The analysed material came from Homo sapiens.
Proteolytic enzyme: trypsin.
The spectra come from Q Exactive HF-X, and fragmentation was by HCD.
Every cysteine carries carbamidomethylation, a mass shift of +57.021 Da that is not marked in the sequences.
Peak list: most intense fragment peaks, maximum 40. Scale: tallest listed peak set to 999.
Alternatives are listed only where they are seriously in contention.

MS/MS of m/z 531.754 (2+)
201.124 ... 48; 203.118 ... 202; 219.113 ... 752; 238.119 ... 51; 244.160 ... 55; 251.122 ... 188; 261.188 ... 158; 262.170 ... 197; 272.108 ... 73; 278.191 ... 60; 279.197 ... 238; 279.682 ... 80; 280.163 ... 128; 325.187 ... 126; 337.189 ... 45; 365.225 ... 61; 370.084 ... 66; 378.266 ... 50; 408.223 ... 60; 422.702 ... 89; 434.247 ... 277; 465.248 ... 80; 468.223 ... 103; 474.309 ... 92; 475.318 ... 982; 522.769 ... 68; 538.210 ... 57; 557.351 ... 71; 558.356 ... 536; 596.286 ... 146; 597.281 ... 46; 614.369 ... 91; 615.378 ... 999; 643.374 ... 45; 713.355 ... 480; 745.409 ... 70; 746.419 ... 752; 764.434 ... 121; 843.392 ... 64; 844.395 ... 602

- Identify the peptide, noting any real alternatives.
  AFMGT(ph)PVQK(+4) - almost certain

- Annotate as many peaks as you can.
  * 279.20 = y2 +QK(+4)
* 378.27 = y3 +V
* 475.32 = y4 +P
* 713.36 = y6 +GT(ph)
* 844.40 = y7 +M
* 422.70 = y7 2+
* 219.11 = b2 +AF
* 261.19 = y2-H2O
* 262.17 = y2-NH3
* 558.36 = y5-H3PO4
* 279.68 = y5-H3PO4 2+
* 615.38 = y6-H3PO4
* 746.42 = y7-H3PO4
* 325.19 = internal PVQ
* 370.08 = internal MGT(ph)